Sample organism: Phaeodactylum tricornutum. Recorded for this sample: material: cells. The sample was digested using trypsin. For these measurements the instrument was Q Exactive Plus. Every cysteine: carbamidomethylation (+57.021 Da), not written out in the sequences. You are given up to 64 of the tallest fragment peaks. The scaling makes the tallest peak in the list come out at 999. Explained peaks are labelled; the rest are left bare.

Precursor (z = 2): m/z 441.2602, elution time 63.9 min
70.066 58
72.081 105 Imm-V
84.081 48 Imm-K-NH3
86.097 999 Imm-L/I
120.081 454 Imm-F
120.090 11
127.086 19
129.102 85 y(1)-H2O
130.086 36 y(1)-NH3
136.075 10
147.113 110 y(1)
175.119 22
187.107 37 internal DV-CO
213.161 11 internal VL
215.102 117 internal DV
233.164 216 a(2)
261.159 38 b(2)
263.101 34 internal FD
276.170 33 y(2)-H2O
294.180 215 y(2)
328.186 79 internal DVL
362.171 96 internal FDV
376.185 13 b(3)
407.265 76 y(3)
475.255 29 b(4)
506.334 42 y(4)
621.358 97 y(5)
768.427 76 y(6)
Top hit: LFDVLFK (almost certain)
PTMs: none
Precursor error: +0.0 ppm
Explained intensity: 96%
Backbone bonds with an ion: 6 of 6
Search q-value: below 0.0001
Stretches of unproven order: none